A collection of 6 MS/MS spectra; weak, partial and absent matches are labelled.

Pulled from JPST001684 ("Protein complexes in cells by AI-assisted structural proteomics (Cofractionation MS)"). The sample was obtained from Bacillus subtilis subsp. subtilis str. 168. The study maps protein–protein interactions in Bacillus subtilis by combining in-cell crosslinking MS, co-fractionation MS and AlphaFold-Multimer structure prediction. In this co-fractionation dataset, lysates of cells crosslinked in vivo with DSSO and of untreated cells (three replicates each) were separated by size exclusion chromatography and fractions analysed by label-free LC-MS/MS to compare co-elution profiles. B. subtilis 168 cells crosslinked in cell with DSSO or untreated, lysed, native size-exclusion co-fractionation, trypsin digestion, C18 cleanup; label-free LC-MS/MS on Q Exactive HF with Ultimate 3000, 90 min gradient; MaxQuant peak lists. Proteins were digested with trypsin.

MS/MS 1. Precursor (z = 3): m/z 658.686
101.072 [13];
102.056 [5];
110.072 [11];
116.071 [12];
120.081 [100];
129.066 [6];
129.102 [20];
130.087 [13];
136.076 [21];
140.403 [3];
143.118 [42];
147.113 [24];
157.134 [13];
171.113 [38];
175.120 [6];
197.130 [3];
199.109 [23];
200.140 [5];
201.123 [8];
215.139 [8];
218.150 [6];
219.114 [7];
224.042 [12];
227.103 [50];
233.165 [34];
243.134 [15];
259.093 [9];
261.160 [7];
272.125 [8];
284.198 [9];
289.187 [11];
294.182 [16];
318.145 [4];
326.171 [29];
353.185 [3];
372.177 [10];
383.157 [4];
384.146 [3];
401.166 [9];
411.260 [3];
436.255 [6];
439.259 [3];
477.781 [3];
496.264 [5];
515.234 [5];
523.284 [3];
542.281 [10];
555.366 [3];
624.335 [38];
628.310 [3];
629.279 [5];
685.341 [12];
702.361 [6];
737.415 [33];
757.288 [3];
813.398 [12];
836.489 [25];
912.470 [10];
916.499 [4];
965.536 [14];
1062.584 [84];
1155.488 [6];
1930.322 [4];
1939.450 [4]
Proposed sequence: AVLEEE[+14.0157]QVPEVLSTFAAK
Certainty: 80%
Neutral mass: 1973.036 Da
Fragment assignments: [(147.113, "y1"), (218.150, "y2"), (289.187, "y3"), (436.255, "y4"), (624.335, "y6"), (737.415, "y7"), (836.489, "y8"), (965.536, "y9"), (1062.584, "y10"), (171.113, "b2"), (284.198, "b3"), (542.281, "b5"), (685.341, "b6"), (813.398, "b7"), (912.470, "b8"), (129.102, "y1-H2O"), (130.087, "y1-NH3"), (200.140, "y2-H2O"), (201.123, "y2-NH3"), (523.284, "y10-NH3++"), (143.118, "a2"), (197.130, "internal VP"), (199.109, "internal PE-CO"), (215.139, "internal LE-CO"), (219.114, "internal FA"), (227.103, "internal PE"), (243.134, "internal LE"), (259.093, "internal EE"), (272.125, "internal E[+14.0157]Q"), (326.171, "internal VPE"), (372.177, "internal LEE"), (383.157, "internal EE[+14.0157]Q-H2O"), (401.166, "internal EE[+14.0157]Q"), (439.259, "internal PEVL"), (515.234, "internal LEEE[+14.0157]"), (101.072, "imm Q"), (102.056, "imm E"), (120.081, "imm F")]

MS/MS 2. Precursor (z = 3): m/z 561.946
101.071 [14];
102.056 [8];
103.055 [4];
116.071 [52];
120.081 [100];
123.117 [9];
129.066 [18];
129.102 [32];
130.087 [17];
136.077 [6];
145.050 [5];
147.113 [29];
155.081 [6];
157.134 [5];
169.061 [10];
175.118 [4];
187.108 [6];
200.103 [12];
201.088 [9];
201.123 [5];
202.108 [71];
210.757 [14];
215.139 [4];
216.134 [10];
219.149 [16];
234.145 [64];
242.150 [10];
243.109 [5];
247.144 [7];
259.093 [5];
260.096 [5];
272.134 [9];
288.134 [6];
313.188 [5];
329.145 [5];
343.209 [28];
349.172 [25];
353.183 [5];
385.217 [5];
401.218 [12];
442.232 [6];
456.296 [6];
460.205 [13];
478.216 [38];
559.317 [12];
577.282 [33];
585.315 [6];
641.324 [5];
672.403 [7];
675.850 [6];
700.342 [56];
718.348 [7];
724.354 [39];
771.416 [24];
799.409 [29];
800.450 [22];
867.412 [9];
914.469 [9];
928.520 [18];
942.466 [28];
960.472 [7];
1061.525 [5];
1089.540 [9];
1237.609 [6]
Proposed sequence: EGFIRDVE[+14.0157]FVEDSK
Certainty: 90%
Formula: C75H114N18O26
Monoisotopic mass: 1682.8152 Da
Share of listed intensity explained: 58%
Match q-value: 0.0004
Neutral mass: 1682.816 Da
Fragment assignments: [(147.113, "y1"), (234.145, "y2"), (349.172, "y3"), (478.216, "y4"), (577.282, "y5"), (724.354, "y6"), (867.412, "y7"), (1237.609, "y10"), (675.850, "y11++"), (718.348, "b6"), (960.472, "b8"), (129.102, "y1-H2O"), (130.087, "y1-NH3"), (216.134, "y2-H2O"), (460.205, "y4-H2O"), (169.061, "b2-H2O"), (585.315, "b5-H2O"), (700.342, "b6-H2O"), (799.409, "b7-H2O"), (942.466, "b8-H2O"), (1089.540, "b9-H2O"), (102.056, "a1"), (219.149, "internal FV-CO"), (247.144, "internal FV"), (272.134, "internal RD"), (385.217, "internal IRD"), (120.081, "imm F")]

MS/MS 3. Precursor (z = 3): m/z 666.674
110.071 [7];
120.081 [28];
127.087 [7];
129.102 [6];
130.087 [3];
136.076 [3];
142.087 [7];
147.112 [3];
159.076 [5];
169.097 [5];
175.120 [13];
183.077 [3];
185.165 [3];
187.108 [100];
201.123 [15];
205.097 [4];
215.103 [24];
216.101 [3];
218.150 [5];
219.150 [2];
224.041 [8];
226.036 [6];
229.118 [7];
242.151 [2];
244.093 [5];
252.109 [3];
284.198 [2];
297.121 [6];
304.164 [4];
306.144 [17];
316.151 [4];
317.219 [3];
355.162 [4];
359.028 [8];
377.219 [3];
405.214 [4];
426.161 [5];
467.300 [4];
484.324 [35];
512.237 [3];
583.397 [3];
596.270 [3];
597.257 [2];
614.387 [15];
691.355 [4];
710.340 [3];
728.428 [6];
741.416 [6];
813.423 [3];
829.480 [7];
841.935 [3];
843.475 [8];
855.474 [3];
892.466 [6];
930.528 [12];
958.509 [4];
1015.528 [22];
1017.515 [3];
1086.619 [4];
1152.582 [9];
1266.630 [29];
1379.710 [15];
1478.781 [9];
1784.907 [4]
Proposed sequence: unknown
Neutral mass: 1997.000 Da

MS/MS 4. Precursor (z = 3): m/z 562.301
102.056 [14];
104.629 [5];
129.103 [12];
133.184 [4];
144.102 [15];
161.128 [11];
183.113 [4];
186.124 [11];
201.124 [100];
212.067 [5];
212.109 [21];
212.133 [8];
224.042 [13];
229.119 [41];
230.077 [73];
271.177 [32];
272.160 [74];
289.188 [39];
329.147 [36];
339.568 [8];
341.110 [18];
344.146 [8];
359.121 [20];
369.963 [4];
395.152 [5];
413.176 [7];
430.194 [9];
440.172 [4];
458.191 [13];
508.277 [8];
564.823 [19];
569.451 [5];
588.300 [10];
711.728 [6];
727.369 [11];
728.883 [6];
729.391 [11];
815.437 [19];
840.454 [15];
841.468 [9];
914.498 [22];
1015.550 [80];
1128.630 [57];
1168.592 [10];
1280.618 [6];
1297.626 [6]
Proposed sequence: no reliable match
Neutral mass: 1683.881 Da

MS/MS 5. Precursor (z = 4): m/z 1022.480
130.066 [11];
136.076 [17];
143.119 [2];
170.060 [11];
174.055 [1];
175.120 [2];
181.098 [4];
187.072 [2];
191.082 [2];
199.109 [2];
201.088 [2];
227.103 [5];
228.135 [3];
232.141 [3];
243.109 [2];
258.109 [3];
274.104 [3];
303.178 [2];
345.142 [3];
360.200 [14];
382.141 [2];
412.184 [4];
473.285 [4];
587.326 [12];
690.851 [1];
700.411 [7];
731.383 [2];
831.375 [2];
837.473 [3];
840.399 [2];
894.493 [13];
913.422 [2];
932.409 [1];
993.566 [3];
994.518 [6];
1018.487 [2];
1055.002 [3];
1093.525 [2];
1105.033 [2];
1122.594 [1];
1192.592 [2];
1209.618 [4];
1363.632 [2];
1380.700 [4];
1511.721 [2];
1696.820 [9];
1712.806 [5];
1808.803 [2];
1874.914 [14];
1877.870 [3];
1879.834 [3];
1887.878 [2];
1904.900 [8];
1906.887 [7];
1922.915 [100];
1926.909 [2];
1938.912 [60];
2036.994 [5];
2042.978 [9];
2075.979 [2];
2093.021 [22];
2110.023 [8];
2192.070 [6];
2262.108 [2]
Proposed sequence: YW[+31.9898]NQYPHQTLTASGEAVGLPEGQM[+15.9949]GNSEVGHLNIGAGR
Certainty: 60%
Close rivals: YW[+31.9898]NQYPHQTLTASGEAVGLP[+15.9949]EGQMGNSEVGHLNIGAGR, probability 15%; YW[+31.9898]NQYPH[+15.9949]QTLTASGEAVGLPEGQMGNSEVGHLNIGAGR, probability 10%
Neutral mass: 4085.891 Da
Fragment assignments, assuming the first: [(175.120, "y1"), (232.141, "y2"), (303.178, "y3"), (360.200, "y4"), (473.285, "y5"), (587.326, "y6"), (700.411, "y7"), (837.473, "y8"), (894.493, "y9"), (993.566, "y10"), (1122.594, "y11"), (1209.618, "y12"), (1380.700, "y14"), (690.851, "y14++"), (1712.806, "y17"), (1938.912, "y19"), (1055.002, "y21++"), (382.141, "b2"), (1808.803, "b15"), (1879.834, "b16"), (1192.592, "y12-NH3"), (1874.914, "y19-CH4SO"), (2262.108, "y23-NH3"), (831.375, "b14-H2O++"), (228.135, "internal AVG"), (258.109, "internal GEA"), (274.104, "internal SGE"), (345.142, "internal ASGE"), (412.184, "internal PEGQ"), (136.076, "imm Y")]

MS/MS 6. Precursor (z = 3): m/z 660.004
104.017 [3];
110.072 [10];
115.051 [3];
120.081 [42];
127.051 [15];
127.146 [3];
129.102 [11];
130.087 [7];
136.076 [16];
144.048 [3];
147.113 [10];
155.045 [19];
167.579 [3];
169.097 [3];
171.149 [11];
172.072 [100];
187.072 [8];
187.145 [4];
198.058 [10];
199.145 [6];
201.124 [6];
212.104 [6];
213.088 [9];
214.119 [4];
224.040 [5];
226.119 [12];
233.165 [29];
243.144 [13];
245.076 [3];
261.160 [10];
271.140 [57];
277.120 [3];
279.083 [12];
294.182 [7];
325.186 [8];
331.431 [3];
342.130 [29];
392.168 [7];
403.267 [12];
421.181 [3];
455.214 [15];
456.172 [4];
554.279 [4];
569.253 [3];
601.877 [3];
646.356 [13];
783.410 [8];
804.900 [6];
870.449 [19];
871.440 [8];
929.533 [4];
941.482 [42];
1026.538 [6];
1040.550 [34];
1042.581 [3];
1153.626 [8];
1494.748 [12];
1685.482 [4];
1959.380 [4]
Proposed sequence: GNVVNPDEIVASHGADTLR[+14.0157]
Certainty: 75%
Close rivals: GNVVNPDEIVASHGAD[+14.0157]TLR, probability 10%
Neutral mass: 1976.990 Da
Fragment assignments, assuming the first: [(403.267, "y3"), (646.356, "y6"), (783.410, "y7"), (870.449, "y8"), (941.482, "y9"), (1040.550, "y10"), (1153.626, "y11"), (1494.748, "y14"), (804.900, "y15++"), (172.072, "b2"), (271.140, "b3"), (155.045, "b2-NH3"), (243.144, "a3"), (171.149, "internal VV-CO"), (187.072, "internal AD"), (199.145, "internal VV"), (212.104, "internal NP"), (213.088, "internal PD"), (214.119, "internal NV"), (245.076, "internal DE"), (342.130, "internal PDE"), (455.214, "internal PDEI"), (456.172, "internal NPDE"), (554.279, "internal PDEIV"), (110.072, "imm H")]